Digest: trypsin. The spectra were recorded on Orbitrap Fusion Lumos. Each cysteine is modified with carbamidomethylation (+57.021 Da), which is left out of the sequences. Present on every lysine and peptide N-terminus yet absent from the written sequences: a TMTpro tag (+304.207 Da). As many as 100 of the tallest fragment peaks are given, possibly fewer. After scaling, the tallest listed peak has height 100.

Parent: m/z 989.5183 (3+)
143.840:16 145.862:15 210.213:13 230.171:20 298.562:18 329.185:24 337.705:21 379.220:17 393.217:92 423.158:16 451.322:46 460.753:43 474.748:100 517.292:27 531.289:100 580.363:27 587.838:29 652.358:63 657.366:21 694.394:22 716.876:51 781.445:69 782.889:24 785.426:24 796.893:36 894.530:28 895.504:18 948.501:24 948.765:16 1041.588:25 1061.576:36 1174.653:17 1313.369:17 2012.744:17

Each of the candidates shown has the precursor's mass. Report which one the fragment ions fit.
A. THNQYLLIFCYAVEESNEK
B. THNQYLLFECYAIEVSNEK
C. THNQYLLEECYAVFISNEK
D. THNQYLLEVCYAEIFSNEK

C. b and y ions matched to peaks: 14 for A, 14 for B, 19 for C and 17 for D.

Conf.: 0.99
Ion assignments:
531.289 b6^2
474.748 b5^2
393.217 b4^2
781.445 y4
652.358 b8^2
716.876 b9^2
451.322 y1
1061.576 b6
796.893 b10^2
587.838 b7^2
894.530 y5
580.363 y2
1041.588 y6
948.501 b5
329.185 b3^2
785.426 b4
694.394 y3
657.366 b3
1174.653 b7